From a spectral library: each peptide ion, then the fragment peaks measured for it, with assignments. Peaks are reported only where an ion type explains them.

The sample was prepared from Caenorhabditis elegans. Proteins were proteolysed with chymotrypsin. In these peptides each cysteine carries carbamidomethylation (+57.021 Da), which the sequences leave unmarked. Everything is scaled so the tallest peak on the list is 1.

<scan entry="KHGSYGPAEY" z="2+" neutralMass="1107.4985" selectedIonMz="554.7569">
<peak_mz>110.072 136.076 182.081 226.119 266.162 293.114 298.140 399.700 573.279 630.301 727.355 770.396 780.381 798.391 927.434</peak_mz>
<rel_int>0.181 0.755 1.000 0.134 0.170 0.665 0.174 0.124 0.177 0.705 0.322 0.266 0.140 0.468 0.226</rel_int>
<ann>"immonium H" "immonium Y" "y1+" "GPA internal" "b2+" "y2-H2O+" "PAE internal" "b8++" "b5+" "b6+" "b7+" "a8+" "b8-H2O+" "b8+" "b9+"</ann>
</scan>
Match confidence: 0.99